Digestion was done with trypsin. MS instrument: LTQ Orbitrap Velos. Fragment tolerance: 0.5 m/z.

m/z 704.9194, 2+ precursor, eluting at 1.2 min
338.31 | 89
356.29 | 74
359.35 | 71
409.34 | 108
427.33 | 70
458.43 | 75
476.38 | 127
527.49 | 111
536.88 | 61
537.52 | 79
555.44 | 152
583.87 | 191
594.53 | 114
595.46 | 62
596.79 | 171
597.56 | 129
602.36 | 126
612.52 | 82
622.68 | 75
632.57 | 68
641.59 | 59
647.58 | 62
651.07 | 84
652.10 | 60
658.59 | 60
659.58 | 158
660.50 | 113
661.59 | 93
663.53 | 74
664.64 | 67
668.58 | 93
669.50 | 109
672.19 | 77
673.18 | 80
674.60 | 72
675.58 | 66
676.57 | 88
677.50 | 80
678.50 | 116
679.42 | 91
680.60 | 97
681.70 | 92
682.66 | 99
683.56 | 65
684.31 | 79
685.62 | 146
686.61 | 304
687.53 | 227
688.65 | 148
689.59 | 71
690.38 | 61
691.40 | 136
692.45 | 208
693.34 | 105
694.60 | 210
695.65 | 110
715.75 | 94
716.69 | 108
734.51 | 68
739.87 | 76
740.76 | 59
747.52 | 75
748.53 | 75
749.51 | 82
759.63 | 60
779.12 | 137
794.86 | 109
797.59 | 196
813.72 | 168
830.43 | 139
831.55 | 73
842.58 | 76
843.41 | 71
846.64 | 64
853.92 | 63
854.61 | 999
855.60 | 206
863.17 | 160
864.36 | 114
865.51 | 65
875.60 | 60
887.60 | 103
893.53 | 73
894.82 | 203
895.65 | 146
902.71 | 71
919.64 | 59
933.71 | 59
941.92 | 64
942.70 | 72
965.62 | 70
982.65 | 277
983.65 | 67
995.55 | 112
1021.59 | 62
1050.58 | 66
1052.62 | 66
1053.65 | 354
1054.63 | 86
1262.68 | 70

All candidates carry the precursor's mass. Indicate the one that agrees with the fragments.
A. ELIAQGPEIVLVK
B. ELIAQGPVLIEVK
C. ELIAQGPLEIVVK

A, namely ELIAQGPEIVLVK.

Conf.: 0.99
Annotated peaks:
- 854.61: y8
- 1053.65: y10
- 982.65: y9
- 692.45: b7-NH3
- 855.60: y8 M+1
- 797.59: y7
- 555.44: b5
- 691.40: b7-H2O
- 527.49: y10 2+ or a5
- 409.34: b4-H2O
- 693.34: b7-NH3 M+1
- 338.31: b3-H2O
- 1054.63: y10 M+1
- 612.52: b6
- 537.52: b5-H2O
- 458.43: y4
- 356.29: b3
- 359.35: y3
- 427.33: b4
- 965.62: y9-NH3
- 983.65: y9 M+1
- 1050.58: b10